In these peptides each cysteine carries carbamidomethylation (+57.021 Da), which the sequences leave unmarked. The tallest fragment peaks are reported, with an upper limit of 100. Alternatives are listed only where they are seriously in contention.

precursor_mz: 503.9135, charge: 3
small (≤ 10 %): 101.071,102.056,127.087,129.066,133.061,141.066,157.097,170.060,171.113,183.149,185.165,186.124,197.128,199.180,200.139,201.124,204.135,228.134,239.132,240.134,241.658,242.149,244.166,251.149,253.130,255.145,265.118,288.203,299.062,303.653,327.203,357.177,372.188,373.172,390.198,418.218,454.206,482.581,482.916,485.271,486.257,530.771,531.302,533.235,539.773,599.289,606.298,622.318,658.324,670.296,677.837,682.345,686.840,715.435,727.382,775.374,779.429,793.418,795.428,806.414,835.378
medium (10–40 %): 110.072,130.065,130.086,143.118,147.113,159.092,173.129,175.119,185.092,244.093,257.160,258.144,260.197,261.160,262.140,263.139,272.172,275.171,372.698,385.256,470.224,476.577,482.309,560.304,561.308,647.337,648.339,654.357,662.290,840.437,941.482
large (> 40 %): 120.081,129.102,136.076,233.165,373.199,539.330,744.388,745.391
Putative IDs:
1. M[+15.9949]GNLHTWDGPLPR (99%)
Mods: oxidation on M1; Chemical formula: C66H100N20O19S; Intensity explained: 21%; Backbone bonds with an ion: 9 of 12; From protein: Alpha-N-acetylglucosaminidase (Naglu, O88325); Position in protein: 202-214; Protein's organism: Mus musculus; Measured neutral mass: 1508.719 Da
Peaks accounted for: 539.33 [y5] | 654.36 [y6] | 110.07 [H immonium] | 272.17 [y2] | 482.31 [y4] | 159.09 [W immonium] | 175.12 [y1] | 840.44 [y7] | 941.48 [y8] | 385.26 [y3] | 255.15 [y2-NH3] | 241.66 [y4^2] | 482.92 [parent-CH4SO^3+i] | 482.58 [parent-CH4SO^3] | 606.30 [b6-CH4SO] | 530.77 [y9-H2O^2] | 670.30 [b6] | 141.07 [b2-CH4SO] | 539.77 [y9^2]

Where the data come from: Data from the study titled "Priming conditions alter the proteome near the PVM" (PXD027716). Species sampled: Mus musculus. Experimental condition: strain: T. gondii ME49 expressing GFP and luciferase; material: bone marrow-derived dendritic cells; treatment: Toxoplasma gondii infection; time: 2 h post-infection. Proteolysis: trypsin. Setup: Q Exactive HF, HCD.